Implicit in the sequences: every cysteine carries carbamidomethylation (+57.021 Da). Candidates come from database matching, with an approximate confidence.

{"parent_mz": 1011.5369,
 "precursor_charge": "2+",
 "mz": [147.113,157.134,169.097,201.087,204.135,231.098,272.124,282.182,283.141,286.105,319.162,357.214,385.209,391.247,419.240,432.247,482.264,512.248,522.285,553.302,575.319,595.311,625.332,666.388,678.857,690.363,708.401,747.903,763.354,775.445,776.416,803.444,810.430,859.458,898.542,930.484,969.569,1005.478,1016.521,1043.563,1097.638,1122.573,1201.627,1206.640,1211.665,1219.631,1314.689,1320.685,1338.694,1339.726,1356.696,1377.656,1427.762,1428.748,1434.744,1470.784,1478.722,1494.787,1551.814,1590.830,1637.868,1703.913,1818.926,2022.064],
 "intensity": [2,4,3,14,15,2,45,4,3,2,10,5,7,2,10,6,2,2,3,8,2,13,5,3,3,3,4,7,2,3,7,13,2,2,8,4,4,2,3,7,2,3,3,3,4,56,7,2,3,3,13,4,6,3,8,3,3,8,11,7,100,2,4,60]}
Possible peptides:
  AEAIPALHPGQSAAIYLDGK	0.99
Mods: none
Monoisotopic mass: 2021.0582 Da
Share of listed intensity explained: 79%
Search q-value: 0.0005
From protein: Phenylalanine--tRNA ligase beta subunit (pheT, A0A4Q2E862)
Protein positions: 638-657
Order not shown by the fragments: A1-E2, G10-A14
Interpreted peaks: 147.113 [y1], 169.097 [internal PA], 201.087 [b2], 204.135 [y2], 272.124 [b3], 282.182 [internal AIP], 283.141 [internal PGQ], 319.162 [y3], 357.214 [a4], 385.209 [b4], 419.240 [internal PALH], 432.247 [y4], 482.264 [b5], 512.248 [internal PGQSAA], 553.302 [b6], 595.311 [y5], 666.388 [b7], 678.857 [y13++], 708.401 [y6], 775.445 [a8], 803.444 [b8], 810.430 [y16-H2O++], 1122.573 [y11], 1201.627 [y12-H2O], 1219.631 [y12], 1314.689 [b14], 1338.694 [y13-H2O], 1356.696 [y13], 1427.762 [b15], 1590.830 [b16], 1637.868 [y16], 1703.913 [b17], 1818.926 [b18], 2022.064 [parent]

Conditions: Species of origin: Enterobacter cloacae. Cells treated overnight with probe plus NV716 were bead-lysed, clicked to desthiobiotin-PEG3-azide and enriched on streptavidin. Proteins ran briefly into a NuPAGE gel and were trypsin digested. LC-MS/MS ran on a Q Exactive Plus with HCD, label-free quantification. Conditions of this sample: strain: ATCC 23355; material: cell lysate; extract: streptavidin enrichment of click-labelled proteins. The proteins were cleaved with trypsin. Instrument = Q Exactive Plus. These are deconvoluted peaks, so an ion of higher charge, the precursor included, can appear at its 1+ m/z.